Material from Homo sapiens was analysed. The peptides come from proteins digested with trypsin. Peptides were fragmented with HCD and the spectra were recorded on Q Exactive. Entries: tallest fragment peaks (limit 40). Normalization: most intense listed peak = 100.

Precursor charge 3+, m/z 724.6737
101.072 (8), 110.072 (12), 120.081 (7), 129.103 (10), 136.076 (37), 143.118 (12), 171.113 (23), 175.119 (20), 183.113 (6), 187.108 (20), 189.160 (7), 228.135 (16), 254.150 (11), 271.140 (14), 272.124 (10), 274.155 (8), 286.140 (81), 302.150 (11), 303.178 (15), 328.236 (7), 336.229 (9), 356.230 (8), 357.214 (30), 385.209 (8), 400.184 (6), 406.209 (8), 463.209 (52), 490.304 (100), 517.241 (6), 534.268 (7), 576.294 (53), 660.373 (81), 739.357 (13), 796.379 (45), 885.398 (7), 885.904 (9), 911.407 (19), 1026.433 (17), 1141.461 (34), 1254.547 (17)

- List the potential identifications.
  LGDVQYK(+114.04)IDDDGYLC(+57.02)QR [0.99]

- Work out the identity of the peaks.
  101.072 imm(Q); 136.076 imm(Y); 143.118 a2; 171.113 b2; 175.119 y1; 228.135 internal-VQ; 272.124 internal-GDV; 286.140 b3; 303.178 y2; 328.236 internal-K(+114.04)I-CO; 356.230 internal-K(+114.04)I; 357.214 a4; 385.209 b4; 400.184 internal-GDVQ; 406.209 internal-YK(+114.04); 463.209 y3; 534.268 internal-QYK(+114.04); 576.294 y4; 739.357 y5; 796.379 y6; 885.398 y13-H2O++; 885.904 y13-H2O++ isotope; 911.407 y7; 1026.433 y8; 1141.461 y9; 1254.547 y10

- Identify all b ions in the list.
  b2, b3 and b4.